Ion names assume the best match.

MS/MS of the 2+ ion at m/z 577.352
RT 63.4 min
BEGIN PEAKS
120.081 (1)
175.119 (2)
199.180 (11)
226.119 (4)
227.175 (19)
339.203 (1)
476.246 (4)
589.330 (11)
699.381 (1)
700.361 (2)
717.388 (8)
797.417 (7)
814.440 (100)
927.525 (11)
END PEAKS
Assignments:
* 175.119 = y1 +R
* 476.246 = y4 +TAE
* 589.330 = y5 +L
* 717.388 = y6 +Q
* 814.440 = y7 +P
* 927.525 = y8 +I
* 227.175 = b2 +LL
* 699.381 = y6-H2O
* 700.361 = y6-NH3
* 797.417 = y7-NH3
* 199.180 = a2
* 226.119 = PQ internal
* 339.203 = IPQ internal
Possible peptides:
1) LLIPQLTAER [firm]
Modified residues: none | Molecular formula: C52H92N14O15 | Theoretical neutral mass: 1152.6867 Da | Intensity explained: 99% | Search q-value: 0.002

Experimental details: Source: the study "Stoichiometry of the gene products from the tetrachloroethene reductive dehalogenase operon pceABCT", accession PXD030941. The protease used was trypsin. Mass spectrometer: Orbitrap Exploris 480.